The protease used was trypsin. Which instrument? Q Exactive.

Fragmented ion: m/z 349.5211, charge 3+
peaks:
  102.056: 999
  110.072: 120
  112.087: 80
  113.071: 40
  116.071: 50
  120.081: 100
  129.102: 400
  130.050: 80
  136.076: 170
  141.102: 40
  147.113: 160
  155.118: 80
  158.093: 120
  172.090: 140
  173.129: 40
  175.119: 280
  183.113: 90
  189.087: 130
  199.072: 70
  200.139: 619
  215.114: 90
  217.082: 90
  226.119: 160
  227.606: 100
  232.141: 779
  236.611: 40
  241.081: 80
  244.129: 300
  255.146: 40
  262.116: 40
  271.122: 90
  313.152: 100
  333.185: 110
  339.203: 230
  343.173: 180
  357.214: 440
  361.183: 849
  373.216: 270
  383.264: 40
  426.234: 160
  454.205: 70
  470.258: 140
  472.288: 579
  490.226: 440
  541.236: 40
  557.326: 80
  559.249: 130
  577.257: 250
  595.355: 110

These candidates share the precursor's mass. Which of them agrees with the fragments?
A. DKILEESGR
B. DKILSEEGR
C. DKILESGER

Answer: B
Matches among the b and y ions: 5 for A, 8 for B and 5 for C.

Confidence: secure
Identified fragments: 175.119 (y1 +R); 232.141 (y2 +G); 361.183 (y3 +E); 490.226 (y4 +E); 577.257 (y5 +S); 244.129 (b2 +DK); 357.214 (b3 +I); 557.326 (b5 +LS); 158.093 (y1-NH3); 215.114 (y2-NH3); 343.173 (y3-H2O); 172.090 (y3-H2O++); 236.611 (y4-H2O++); 559.249 (y5-H2O); 226.119 (b2-H2O); 339.203 (b3-H2O); 189.087 (internal SE-CO); 199.072 (internal SE-H2O); 217.082 (internal SE); 102.056 (E immonium); 112.087 (R-NH3 immonium)